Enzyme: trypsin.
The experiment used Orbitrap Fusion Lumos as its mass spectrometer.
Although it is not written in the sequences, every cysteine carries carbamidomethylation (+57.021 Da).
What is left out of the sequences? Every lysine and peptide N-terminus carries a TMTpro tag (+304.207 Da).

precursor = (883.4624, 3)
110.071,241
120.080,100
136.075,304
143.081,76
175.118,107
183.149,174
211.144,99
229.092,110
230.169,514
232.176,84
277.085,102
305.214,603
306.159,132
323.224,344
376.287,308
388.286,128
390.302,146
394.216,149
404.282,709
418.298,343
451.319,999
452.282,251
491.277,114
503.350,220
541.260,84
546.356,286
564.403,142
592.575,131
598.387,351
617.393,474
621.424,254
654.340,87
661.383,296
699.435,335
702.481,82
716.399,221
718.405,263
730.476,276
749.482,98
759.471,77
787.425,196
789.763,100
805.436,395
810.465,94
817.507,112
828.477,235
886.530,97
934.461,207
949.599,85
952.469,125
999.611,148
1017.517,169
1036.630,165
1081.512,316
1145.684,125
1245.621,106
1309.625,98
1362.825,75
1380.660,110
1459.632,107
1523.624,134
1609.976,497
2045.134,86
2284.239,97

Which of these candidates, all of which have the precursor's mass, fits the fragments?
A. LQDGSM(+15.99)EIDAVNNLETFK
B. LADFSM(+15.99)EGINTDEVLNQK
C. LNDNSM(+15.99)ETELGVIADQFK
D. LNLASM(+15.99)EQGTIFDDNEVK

A

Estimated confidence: confident
Peak annotations: 120.080 imm. F, 305.214 cleaved tag, 390.302 a1, 418.298 b1, 451.319 y1, 546.356 b2, 598.387 y2, 661.383 b3, 699.435 y3, 718.405 b4, 787.425 b5-18, 805.436 b5, 810.465 y4-18, 828.477 y4, 934.461 b6-18, 952.469 b6, 1017.517 b7-64, 1081.512 b7, 1245.621 b9-64, 1309.625 b9, 1380.660 b10